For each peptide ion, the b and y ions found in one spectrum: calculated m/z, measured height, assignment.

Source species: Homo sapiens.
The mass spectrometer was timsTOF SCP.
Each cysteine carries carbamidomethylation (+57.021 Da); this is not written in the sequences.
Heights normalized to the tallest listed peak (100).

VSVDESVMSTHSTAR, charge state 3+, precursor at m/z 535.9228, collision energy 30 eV
336.67	78	y6(2+)
347.20	100	y3
380.19	83	y7(2+)
434.24	80	y4
445.71	91	y8(2+)
530.25	73	b5
603.28	8	y11(2+)
660.80	76	y12(2+)
710.33	75	y13(2+)
753.85	42	y14(2+)
759.37	28	y7
890.41	61	y8
1205.56	36	y11

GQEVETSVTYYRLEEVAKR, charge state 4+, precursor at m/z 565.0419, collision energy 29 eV
237.16	19	y4(2+)
303.21	17	y2
315.13	24	b3
374.25	10	y3
473.32	8	y4
500.80	18	y8(2+)
582.33	31	y9(2+)
602.36	21	y5
663.86	55	y10(2+)
714.39	100	y11(2+)
731.32	16	b7
731.40	8	y6
763.92	16	y12(2+)
807.44	27	y13(2+)
844.49	6	y7
857.96	79	y14(2+)
922.48	23	y15(2+)

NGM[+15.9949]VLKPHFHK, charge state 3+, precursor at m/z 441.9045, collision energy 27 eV
284.17	37	y2
319.11	48	b3
330.18	75	b6(2+)
333.18	60	y5(2+)
397.23	77	y6(2+)
418.18	41	b4
431.24	65	y3
453.77	75	y7(2+)
503.30	72	y8(2+)
568.30	29	y4
576.82	72	y9(2+)
605.33	100	y10(2+)
659.35	41	b6
665.35	67	y5
793.45	44	y6
906.53	11	y7
1005.60	41	y8
1040.53	10	b9

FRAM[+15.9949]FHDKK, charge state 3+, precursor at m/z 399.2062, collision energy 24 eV
304.18	100	b2
337.68	61	y5(2+)
375.21	65	b3
390.23	33	y3
403.69	55	b6(2+)
461.21	88	b7(2+)
522.25	60	b4
525.25	94	b8(2+)
527.29	74	y4
669.32	98	b5
674.36	28	y5
806.38	40	b6

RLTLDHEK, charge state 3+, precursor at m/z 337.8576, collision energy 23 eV
270.19	90	b2
371.24	70	b3
413.21	79	y3
484.32	68	b4
528.24	100	y4
599.35	53	b5
641.33	29	y5
742.37	80	y6

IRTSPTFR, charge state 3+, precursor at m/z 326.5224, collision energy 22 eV
260.65	61	y4(2+)
270.19	63	b2
322.19	90	y2
371.24	65	b3
423.24	34	y3
432.74	79	y7(2+)
458.27	100	b4
520.29	88	y4
607.32	26	y5

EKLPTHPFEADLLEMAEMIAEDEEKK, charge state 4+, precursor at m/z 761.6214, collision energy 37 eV
371.23	38	b3
546.77	50	y9(2+)
611.29	100	y10(2+)
633.31	12	b11(2+)
648.32	43	y5
689.85	70	b12(2+)
706.39	32	b6
777.36	43	y6
833.39	79	y14(2+)
848.40	26	y7
876.44	81	b15(2+)
961.48	36	y8
1047.48	60	y18(2+)
1121.02	77	y19(2+)
1169.55	23	y20(2+)

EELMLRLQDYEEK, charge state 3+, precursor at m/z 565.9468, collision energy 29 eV
259.09	11	b2
276.16	23	y2
372.18	13	b3
405.20	18	y3
503.22	13	b4
540.77	33	y8(2+)
568.26	14	y4
597.31	100	y9(2+)
646.32	8	b10(2+)
662.83	71	y10(2+)
683.29	13	y5
710.84	18	b11(2+)
719.37	39	y11(2+)
772.40	8	b6
783.90	21	y12(2+)
811.35	10	y6
885.49	8	b7
924.43	10	y7
1128.57	3	b9
1291.64	13	b10